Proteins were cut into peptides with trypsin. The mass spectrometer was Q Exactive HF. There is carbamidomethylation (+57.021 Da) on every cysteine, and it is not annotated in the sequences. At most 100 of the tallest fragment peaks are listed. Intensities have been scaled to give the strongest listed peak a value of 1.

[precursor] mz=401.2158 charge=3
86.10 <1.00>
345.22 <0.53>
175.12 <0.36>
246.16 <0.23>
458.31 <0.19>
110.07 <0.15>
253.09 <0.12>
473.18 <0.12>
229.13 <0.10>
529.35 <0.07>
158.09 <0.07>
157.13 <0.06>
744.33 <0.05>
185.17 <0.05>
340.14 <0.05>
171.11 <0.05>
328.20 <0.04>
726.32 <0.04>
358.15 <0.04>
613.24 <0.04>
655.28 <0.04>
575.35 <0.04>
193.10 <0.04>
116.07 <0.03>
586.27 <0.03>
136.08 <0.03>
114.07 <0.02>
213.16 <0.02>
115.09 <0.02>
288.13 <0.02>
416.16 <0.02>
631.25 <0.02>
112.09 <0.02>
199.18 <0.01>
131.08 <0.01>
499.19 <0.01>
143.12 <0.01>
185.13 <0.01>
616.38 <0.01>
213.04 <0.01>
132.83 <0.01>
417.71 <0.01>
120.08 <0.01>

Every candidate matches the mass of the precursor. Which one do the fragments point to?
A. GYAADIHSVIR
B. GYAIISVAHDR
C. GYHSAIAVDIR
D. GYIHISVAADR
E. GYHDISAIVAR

E, GYHDISAIVAR.

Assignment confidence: very high, 99%
What each peak is: 86.10 imm L/I, 110.07 imm H, 112.09 imm R-17, 136.08 imm Y, 143.12 int VA-28, 157.13 int AI-28, 158.09 y(1)-17, 171.11 int VA, 175.12 y(1), 185.13 int AI, 185.17 int IV-28, 193.10 a(2), 213.16 int IV, 229.13 y(2)-17, 246.16 y(2), 253.09 int HD, 328.20 y(3)-17, 340.14 b(3)-18, 345.22 y(3), 358.15 b(3), 416.16 int YHD, 458.31 y(4), 473.18 b(4), 529.35 y(5), 586.27 b(5), 616.38 y(6), 655.28 b(6)-18, 726.32 b(7)-18, 744.33 b(7)